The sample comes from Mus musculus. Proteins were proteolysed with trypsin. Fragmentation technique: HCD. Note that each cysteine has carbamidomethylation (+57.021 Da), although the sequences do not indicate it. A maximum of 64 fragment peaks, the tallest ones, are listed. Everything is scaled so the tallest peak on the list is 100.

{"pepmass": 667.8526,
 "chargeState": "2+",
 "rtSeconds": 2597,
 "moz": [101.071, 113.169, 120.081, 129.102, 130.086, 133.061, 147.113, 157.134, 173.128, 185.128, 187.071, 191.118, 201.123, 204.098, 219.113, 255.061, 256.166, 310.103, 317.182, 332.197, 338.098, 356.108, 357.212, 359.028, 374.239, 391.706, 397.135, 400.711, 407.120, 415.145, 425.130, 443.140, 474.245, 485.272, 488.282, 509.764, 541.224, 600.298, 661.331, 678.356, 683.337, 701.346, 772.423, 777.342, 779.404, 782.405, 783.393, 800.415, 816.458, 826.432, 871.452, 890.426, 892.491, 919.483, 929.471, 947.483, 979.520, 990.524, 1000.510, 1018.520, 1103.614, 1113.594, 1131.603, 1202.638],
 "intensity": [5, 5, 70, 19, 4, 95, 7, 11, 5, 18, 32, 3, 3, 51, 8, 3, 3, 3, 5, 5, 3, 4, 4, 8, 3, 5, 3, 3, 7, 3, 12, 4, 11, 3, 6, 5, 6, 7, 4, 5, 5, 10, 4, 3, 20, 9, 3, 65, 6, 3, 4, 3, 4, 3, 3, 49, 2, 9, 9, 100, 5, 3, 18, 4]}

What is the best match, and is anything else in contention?
KLDQDTVFALAN (confidence 99%)

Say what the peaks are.
133.061 (y1), 204.098 (y2), 317.182 (y3), 357.212 (b3), 485.272 (b4), 600.298 (b5), 701.346 (b6), 800.415 (b7), 400.711 (b7^2+), 947.483 (b8), 474.245 (b8^2+), 1018.520 (b9), 509.764 (b9^2+), 1131.603 (b10), 1202.638 (b11), 187.071 (y2-NH3), 683.337 (b6-H2O), 782.405 (b7-H2O), 783.393 (b7-NH3), 391.706 (b7-H2O^2+), 929.471 (b8-H2O), 1000.510 (b9-H2O), 1113.594 (b10-H2O), 772.423 (a7), 919.483 (a8), 990.524 (a9), 1103.614 (a10), 157.134 (AL-CO internal), 173.128 (TV-CO internal), 185.128 (AL internal), 191.118 (FA-CO internal), 201.123 (TV internal), 219.113 (FA internal), 256.166 (ALA internal), 332.197 (FAL internal), 101.071 (Imm-Q), 120.081 (Imm-F)

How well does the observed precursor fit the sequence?
A theoretical m/z of 667.8512 puts the error at +2.1 ppm.

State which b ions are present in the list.
b3, b4, b5, b6, b7, b8, b9, b10 and b11.